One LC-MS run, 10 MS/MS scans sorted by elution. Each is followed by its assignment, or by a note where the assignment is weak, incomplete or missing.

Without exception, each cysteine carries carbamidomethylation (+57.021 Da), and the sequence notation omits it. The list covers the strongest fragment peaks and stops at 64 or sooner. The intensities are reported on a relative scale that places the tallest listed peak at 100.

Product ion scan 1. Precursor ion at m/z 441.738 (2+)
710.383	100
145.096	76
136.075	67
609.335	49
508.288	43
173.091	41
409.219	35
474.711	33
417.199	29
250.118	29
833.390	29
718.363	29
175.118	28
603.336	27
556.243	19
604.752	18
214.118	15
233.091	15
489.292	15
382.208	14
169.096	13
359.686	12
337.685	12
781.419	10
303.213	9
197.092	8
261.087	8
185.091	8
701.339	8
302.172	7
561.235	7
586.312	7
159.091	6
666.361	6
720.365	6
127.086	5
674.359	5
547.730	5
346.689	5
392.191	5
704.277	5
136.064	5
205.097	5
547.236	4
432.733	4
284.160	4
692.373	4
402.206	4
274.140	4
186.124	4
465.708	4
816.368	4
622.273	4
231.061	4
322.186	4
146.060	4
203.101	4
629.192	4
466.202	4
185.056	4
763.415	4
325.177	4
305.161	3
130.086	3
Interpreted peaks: 175.118 -> y1 +R | 322.186 -> y2 +F | 409.219 -> y3 +S | 508.288 -> y4 +V | 609.335 -> y5 +T | 710.383 -> y6 +T | 781.419 -> y7 +A | 173.091 -> b2 +TA | 274.140 -> b3 +T | 305.161 -> y2-NH3 | 392.191 -> y3-NH3 | 692.373 -> y6-H2O | 346.689 -> y6-H2O++ | 763.415 -> y7-H2O | 382.208 -> y7-H2O++ | 145.096 -> a2 | 432.733 -> parent-H2O++ | 185.091 -> int(TT-H2O) | 203.101 -> int(TT) | 284.160 -> int(TTV-H2O) | 302.172 -> int(TTV)
Putative IDs:
* TATTVSFR: confident, 99%
Molecular formula: C38H63N11O13
Calculated mass: 881.4607 Da
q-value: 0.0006

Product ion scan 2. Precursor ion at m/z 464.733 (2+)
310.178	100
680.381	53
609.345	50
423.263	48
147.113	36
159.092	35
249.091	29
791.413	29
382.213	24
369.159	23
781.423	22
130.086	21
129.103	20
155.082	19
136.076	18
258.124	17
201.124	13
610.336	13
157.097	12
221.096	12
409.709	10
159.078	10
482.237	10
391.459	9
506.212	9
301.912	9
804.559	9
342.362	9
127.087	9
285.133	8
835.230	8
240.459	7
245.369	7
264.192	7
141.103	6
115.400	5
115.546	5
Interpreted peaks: 147.113 -> y1 +K | 310.178 -> y2 +Y | 423.263 -> y3 +I | 609.345 -> y4 +W | 680.381 -> y5 +A | 781.423 -> y6 +T | 249.091 -> b2 +M(ox)T | 506.212 -> b4 +AW | 129.103 -> y1-H2O | 130.086 -> y1-NH3 | 382.213 -> y6-H2O++ | 221.096 -> a2 | 258.124 -> int(AW) | 136.076 -> Y immonium | 159.092 -> W immonium
Putative IDs:
* M(ox)TAWIYK: confident, 99%
Molecular formula: C44H65N9O11S
Calculated mass: 927.4524 Da
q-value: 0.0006

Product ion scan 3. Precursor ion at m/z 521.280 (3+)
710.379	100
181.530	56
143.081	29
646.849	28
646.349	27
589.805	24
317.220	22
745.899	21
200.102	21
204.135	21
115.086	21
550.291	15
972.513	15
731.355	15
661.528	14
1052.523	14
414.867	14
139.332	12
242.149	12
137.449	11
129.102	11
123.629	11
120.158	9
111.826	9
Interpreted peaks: 204.135 -> y2 +GK | 317.220 -> y3 +L | 589.805 -> y11++ | 646.349 -> y12++ +L | 710.379 -> y14++ +GA | 745.899 -> y15++ +A | 143.081 -> b2 +AA | 200.102 -> b3 +G | 129.102 -> y1-H2O | 115.086 -> a2 | 242.149 -> int(GAL) | 646.849 -> y12++ 13C
Putative IDs:
* AAGALADKESSIMLGK: probable, 90%
Molecular formula: C66H116N18O23S
Calculated mass: 1560.8181 Da
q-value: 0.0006

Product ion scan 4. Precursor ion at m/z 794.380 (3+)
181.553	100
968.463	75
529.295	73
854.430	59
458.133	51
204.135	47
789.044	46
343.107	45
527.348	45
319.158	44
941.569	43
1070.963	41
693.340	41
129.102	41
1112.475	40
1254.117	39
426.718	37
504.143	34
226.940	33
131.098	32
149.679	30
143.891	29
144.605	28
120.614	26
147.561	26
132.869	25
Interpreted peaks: 854.430 -> y7 | 968.463 -> y8 +N | 129.102 -> y1-H2O
Putative IDs:
* KIDDEKYTSFWNEYSTNIK: possible, 60%

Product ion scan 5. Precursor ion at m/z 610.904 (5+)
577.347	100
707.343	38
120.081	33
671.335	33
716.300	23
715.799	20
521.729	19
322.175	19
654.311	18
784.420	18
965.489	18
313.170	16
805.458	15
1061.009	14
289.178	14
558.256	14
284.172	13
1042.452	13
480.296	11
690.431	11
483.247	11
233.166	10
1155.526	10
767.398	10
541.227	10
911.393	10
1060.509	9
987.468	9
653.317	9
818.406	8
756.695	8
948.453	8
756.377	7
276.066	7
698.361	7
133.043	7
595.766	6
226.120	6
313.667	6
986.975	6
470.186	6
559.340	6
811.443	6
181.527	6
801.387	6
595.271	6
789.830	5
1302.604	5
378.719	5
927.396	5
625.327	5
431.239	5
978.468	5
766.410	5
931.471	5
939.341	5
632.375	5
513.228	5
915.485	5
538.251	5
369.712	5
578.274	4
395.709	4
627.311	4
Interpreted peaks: 284.172 -> y2 +HK | 480.296 -> y4 +PV | 577.347 -> y5 +P | 289.178 -> y5++ | 690.431 -> y6 +L | 805.458 -> y7 +D | 965.489 -> y8 +C | 483.247 -> y8++ | 1060.509 -> y17++ | 707.343 -> y17+++ | 558.256 -> b5 | 671.335 -> b6 +I | 784.420 -> b7 +I | 986.975 -> b16++ | 470.186 -> b4-NH3 | 541.227 -> b5-NH3 | 654.311 -> b6-NH3 | 766.410 -> b7-H2O | 767.398 -> b7-NH3 | 226.120 -> int(PQ) | 276.066 -> int(CD) | 431.239 -> int(PPVH) | 120.081 -> F immonium | 133.043 -> C(cam) immonium | 987.468 -> b16++ 13C | 1061.009 -> y17++ 13C
Putative IDs:
* QDKDAIIFPQWKEEEDICDLPPVHK: probable, 90%
Molecular formula: C137H208N34O43S
Calculated mass: 3049.4855 Da
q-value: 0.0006

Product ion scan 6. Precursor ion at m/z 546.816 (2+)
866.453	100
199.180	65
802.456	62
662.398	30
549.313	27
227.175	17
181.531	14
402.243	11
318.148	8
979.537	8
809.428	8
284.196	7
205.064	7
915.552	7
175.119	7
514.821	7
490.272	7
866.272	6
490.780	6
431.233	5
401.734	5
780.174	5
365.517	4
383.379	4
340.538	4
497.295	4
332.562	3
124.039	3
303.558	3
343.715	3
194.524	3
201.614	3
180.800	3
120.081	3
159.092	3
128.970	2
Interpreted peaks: 175.119 -> y1 +R | 402.243 -> y3 +NL | 549.313 -> y4 +F | 662.398 -> y5 +L | 809.428 -> y6 +M(ox) | 866.453 -> y7 +G | 979.537 -> y8 +L | 490.272 -> y8++ | 227.175 -> b2 +LL | 284.196 -> b3 +G | 431.233 -> b4 +M(ox) | 802.456 -> y7-CH4SO | 199.180 -> a2 | 205.064 -> int(GM(ox)) | 318.148 -> int(LGM(ox)) | 120.081 -> F immonium
Putative IDs:
* LLGM(ox)LFNLR: confident, 99%
Molecular formula: C50H85N13O12S
Calculated mass: 1091.6161 Da
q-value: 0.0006

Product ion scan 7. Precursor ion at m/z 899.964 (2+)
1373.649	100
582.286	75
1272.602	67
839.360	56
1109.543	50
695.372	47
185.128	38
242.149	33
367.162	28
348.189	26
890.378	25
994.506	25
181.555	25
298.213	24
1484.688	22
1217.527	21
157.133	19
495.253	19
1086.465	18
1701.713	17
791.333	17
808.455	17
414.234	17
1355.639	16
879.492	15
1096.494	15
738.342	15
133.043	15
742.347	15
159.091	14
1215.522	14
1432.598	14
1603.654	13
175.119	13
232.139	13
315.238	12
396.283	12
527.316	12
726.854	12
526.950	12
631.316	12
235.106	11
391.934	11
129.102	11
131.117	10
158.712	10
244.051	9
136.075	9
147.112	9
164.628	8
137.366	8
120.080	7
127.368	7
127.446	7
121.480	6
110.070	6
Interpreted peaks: 147.112 -> y1 +K | 348.189 -> y3 +SN | 495.253 -> y4 +F | 582.286 -> y5 +S | 695.372 -> y6 +L | 808.455 -> y7 +I | 879.492 -> y8 +A | 994.506 -> y9 +D | 1109.543 -> y10 +D | 1272.602 -> y11 +Y | 1373.649 -> y12 +T | 185.128 -> b2 +LA | 298.213 -> b3 +L | 527.316 -> b5 +QT | 129.102 -> y1-H2O | 1355.639 -> y12-H2O | 1484.688 -> y13-NH3 | 742.347 -> y13-H2O++ | 157.133 -> a2 | 235.106 -> int(SF) | 242.149 -> int(LQ) | 414.234 -> int(ALQT) | 120.080 -> F immonium | 136.075 -> Y immonium
Putative IDs:
* LALQTYDDAILSFSNK: confident, 99%
Molecular formula: C81H127N19O27
Calculated mass: 1797.9149 Da
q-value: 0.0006

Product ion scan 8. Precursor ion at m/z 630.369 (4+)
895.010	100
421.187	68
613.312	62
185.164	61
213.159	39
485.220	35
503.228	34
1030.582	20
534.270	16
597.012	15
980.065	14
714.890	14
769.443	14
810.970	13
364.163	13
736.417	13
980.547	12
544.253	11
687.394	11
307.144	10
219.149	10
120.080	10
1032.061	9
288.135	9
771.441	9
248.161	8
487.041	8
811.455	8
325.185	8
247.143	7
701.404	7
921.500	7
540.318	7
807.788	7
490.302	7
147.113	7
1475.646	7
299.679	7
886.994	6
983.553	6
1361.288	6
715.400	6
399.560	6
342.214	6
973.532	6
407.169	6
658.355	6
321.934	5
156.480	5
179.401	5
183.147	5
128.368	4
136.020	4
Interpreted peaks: 147.113 -> y1 +K | 248.161 -> y2 +T | 921.500 -> y8 | 810.970 -> y14++ | 895.010 -> y16++ +PA | 597.012 -> y16+++ | 980.065 -> y18++ +GL | 1030.582 -> y19++ +T | 687.394 -> y19+++ | 736.417 -> y20+++ +F | 769.443 -> y21+++ +V | 213.159 -> b2 +VL | 185.164 -> a2 | 219.149 -> int(VF-CO) | 247.143 -> int(VF) | 120.080 -> F immonium
Putative IDs:
* VLVFTGLPAHRPPLVDFANLITK: probable, 90%
Molecular formula: C120H192N30O29
Calculated mass: 2517.4472 Da
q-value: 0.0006

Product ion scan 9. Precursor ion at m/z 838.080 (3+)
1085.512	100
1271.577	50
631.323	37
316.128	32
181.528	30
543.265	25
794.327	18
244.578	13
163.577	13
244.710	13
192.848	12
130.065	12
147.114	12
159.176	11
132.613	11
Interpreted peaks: 147.114 -> y1 +K | 1085.512 -> y9 | 543.265 -> y9++ | 1271.577 -> y11 +GE | 316.128 -> b2 +EW
Putative IDs:
* EWLLTTLANAQGEPTDSFYEVK: possible, 60%

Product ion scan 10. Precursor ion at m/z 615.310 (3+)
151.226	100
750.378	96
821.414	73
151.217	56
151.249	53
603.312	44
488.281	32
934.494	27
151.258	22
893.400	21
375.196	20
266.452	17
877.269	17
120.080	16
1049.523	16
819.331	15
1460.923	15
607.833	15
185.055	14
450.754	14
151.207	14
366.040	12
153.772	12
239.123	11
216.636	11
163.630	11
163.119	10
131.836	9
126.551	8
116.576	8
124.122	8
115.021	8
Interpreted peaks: 375.196 -> y3 +AER | 488.281 -> y4 +I | 603.312 -> y5 +D | 750.378 -> y6 +F | 821.414 -> y7 +A | 934.494 -> y8 +L | 893.400 -> b8-NH3 | 120.080 -> F immonium
Putative IDs:
* DNPLENLNLAFDIAER: probable, 90%
Molecular formula: C80H126N22O28
Calculated mass: 1842.9112 Da
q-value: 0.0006

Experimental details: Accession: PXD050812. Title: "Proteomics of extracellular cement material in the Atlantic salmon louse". The sample under study is from Lepeophtheirus salmonis. The study characterises major vault protein paralogues in the salmon louse and their expression across tissues. A single gel band at about 100 kDa from cement of adult female lice was analysed by proteomics to identify the protein. Sample conditions: material: cement (egg string material); time: adult female; extract: SDS-PAGE gel band at 100 kDa. Peptides were generated by digestion with trypsin. How were the spectra acquired? On Orbitrap Eclipse, using HCD.